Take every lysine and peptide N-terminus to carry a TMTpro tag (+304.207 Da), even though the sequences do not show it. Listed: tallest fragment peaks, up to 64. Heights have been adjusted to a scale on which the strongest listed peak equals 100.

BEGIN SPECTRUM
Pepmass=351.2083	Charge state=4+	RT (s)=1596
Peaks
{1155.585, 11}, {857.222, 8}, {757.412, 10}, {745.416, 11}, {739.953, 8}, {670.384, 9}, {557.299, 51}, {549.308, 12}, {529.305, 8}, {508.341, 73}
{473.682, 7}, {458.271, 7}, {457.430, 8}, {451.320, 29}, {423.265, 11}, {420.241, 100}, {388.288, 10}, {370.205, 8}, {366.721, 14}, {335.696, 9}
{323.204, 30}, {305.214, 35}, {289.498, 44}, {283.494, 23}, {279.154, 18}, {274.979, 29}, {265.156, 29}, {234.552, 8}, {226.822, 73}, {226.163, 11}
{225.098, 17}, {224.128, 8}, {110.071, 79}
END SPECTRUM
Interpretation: DHISHGK
Estimated confidence: 99%
Mods: only the fixed ones; Formula: C49[13C]14H102N14[15N]4O17; Error: +1.4 ppm; Matched intensity: 63%; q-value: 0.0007; Source protein: Ribonuclease R (vacB, Q6MQN7); Location: 670-676; Measured neutral mass: 1400.804 Da
Ion assignments: b1 (420.24), Imm-H (110.07), y2 (508.34), b2 (557.30), whole tag (305.21), y3^2 (323.20), y1 (451.32), b2^2 (279.15), int. SH (225.10), y4^2 (366.72), y1^2 (226.16), y5^2 (423.27), b4 (757.41), b3^2 (335.70), b3 (670.38), b4-18^2 (370.21), a2 (529.31)

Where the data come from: Sample from Bdellovibrio bacteriovorus HD100. Conditions of this sample: strain: HD100 and K-12 MG1655; material: cell pellet; genotype: wild type; medium: Ca/HEPES buffer. The peptides result from digestion with trypsin. Mass spectrometer: Orbitrap Fusion Lumos.